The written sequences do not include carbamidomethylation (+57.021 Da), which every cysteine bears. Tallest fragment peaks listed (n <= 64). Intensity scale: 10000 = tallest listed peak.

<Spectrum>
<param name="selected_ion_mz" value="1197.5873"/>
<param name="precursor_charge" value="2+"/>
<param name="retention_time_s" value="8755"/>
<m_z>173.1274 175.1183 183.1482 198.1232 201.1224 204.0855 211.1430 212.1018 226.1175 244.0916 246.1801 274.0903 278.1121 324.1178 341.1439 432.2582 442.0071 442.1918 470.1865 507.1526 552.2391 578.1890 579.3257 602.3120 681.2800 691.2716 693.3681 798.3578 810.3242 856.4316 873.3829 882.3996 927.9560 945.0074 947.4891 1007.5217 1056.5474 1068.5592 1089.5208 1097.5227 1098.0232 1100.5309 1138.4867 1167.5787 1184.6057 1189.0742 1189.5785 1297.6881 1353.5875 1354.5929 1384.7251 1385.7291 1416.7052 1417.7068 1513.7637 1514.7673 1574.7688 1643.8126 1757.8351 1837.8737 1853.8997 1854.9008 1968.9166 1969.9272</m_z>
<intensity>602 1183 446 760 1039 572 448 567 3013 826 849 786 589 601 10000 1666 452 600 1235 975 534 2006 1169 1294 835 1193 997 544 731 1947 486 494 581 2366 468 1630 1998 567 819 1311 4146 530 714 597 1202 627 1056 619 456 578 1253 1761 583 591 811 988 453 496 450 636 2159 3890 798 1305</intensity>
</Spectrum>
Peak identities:
173.1274  a2
201.1224  b2
246.1801  y2
341.1439  int(PQD)
432.2582  y3
442.1918  int(TPQD)
470.1865  int(PNEE)
552.2391  int(PQDPN)
579.3257  y4
681.2800  int(PQDPNE)
693.3681  y5
856.4316  y6
1056.5474  y8
1097.5227  y18^2+
1167.5787  y9-NH3
1184.6057  y9
1189.0742  precursor-NH3^2+
1189.5785  precursor-NH3^2+ 13C
1297.6881  y10
1384.7251  y11
1385.7291  y11 13C
1513.7637  y12
1514.7673  y12 13C
1853.8997  y15
1854.9008  y15 13C
1968.9166  y16
1969.9272  y16 13C
Candidates, best first:
1. VTPQDPNEESLQSIYNFWVK | high
Cleavages seen: 13 of 19
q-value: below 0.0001
Order not fixed by the main ion series: V1-T2, P3-Q4, P6-E8, S13-I14, V19-K20

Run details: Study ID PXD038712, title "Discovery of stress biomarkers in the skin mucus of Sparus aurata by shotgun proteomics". Material from Sparus aurata was analysed. Recorded for this sample: material: skin mucus; treatment: hypoxia. The proteins underwent trypsin digestion. Instrument for these spectra: Q Exactive.